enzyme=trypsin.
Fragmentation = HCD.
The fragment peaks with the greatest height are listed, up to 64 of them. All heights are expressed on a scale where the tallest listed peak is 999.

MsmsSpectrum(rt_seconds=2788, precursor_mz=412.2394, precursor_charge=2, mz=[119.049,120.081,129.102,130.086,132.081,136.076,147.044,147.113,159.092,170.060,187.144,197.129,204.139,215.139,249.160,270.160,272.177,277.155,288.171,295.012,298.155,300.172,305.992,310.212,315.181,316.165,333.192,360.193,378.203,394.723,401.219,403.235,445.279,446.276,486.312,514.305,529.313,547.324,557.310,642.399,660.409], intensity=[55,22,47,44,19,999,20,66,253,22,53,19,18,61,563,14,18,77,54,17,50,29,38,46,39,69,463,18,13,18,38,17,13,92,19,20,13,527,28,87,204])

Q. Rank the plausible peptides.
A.
#1 YLTLWK | almost certain

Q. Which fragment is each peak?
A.
  129.102 y1-H2O
  130.086 y1-NH3
  136.076 imm. Y
  147.113 y1
  159.092 imm. W
  187.144 int. LT-CO
  197.129 int. LT-H2O
  215.139 int. LT
  249.160 a2
  272.177 int. LW-CO
  277.155 b2
  300.172 int. LW
  315.181 y2-H2O
  316.165 y2-NH3
  333.192 y2
  360.193 b3-H2O
  378.203 b3
  401.219 int. TLW
  403.235 precursor-H2O^2
  446.276 y3
  514.305 int. LTLW
  529.313 y4-H2O
  547.324 y4
  642.399 y5-H2O
  660.409 y5

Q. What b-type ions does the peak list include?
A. b2 and b3.

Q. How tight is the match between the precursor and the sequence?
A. The m/z should be 412.2393 in theory, so the error is +0.3 ppm.

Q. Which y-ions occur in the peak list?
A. y1, y2, y3, y4 and y5.